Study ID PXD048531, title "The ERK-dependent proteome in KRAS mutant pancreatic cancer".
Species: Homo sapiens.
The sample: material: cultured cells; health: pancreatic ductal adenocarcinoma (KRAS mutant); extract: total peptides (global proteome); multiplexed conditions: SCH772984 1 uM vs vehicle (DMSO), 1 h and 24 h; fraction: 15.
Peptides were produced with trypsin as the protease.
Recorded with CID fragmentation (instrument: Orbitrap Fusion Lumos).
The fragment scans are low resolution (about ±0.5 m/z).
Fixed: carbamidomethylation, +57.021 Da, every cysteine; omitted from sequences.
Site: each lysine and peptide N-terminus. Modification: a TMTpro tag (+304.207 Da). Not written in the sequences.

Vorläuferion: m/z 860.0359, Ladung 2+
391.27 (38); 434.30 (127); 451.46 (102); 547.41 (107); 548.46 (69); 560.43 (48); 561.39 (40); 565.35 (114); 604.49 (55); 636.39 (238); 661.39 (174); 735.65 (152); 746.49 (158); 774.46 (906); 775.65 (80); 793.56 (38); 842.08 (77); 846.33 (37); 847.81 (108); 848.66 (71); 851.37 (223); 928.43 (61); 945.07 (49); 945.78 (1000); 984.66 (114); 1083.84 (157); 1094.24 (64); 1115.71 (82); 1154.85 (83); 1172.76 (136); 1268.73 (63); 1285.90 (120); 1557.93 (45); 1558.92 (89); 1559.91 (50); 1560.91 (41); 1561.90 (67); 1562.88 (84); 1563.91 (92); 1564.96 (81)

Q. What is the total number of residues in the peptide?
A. A total of 11 residues.

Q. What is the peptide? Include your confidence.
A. ELGGIPIVANK
Conf.: 99%

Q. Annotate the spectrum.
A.
- b1, 434.30
- y1, 451.46
- b2, 547.41
- y2, 565.35
- b3, 604.49
- y3, 636.39
- b4, 661.39
- y4, 735.65
- a5, 746.49
- b5, 774.46
- b5 isotope, 775.65
- parent-H2O++, 851.37
- y6-NH3, 928.43
- y6, 945.78
- b7, 984.66
- b8, 1083.84
- y8, 1115.71
- b9, 1154.85
- y9, 1172.76
- b10, 1268.73
- y10, 1285.90